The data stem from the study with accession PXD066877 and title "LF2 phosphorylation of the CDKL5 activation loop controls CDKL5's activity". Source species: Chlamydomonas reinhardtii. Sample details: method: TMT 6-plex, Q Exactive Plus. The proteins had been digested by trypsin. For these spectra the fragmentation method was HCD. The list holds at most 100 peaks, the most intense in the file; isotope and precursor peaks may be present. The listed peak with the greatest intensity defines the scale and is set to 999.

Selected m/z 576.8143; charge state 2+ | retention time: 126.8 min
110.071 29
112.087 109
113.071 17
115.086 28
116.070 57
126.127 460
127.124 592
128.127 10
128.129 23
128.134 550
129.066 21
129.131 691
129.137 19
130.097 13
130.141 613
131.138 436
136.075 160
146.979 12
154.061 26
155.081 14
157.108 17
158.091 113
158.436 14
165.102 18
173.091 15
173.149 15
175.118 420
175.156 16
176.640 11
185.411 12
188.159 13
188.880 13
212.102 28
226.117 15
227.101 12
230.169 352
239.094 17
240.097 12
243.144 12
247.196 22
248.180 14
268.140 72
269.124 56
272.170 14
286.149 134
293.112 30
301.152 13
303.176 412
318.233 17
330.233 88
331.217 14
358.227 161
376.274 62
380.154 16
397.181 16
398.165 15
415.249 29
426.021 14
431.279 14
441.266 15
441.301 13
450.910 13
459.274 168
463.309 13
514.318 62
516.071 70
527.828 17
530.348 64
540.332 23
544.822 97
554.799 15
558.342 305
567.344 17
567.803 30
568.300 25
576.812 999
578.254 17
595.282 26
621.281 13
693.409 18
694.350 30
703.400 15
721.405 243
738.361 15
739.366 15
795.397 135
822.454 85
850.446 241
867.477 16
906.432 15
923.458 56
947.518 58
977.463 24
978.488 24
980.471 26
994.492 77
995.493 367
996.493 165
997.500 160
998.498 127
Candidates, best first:
1) [TMT6plex]-QTVYEQR (confidence 0.99)
Modified residues: a TMT 6/10/11-plex tag on the N-terminus | Error: +0.2 ppm | Explained intensity: 77% | Measured neutral mass: 1151.614 Da | Order not shown by the fragments: none
Fragment matches: imm(R-NH3) (112.087), reporter (126.127), reporter (127.124), reporter (128.127), reporter (128.129), reporter (128.134), reporter (129.131), reporter (129.137), reporter (130.141), reporter (131.138), imm(Y) (136.075), y1-H2O (157.108), y1-NH3 (158.091), y1 (175.118), cleaved tag (230.169), y2-NH3 (286.149), internal-YE (293.112), y2 (303.176), a1 (330.233), b1 (358.227), a2 (431.279), b2-H2O (441.266), b2 (459.274), a3 (530.348), b3-H2O (540.332), b3 (558.342), precursor-H2O++ (567.803), precursor-H2O++ isotope (568.300), precursor++ (576.812), y4 (595.282), a4 (693.409), y5 (694.350), b4-H2O (703.400), b4 (721.405), y6 (795.397), a5 (822.454), b5 (850.446)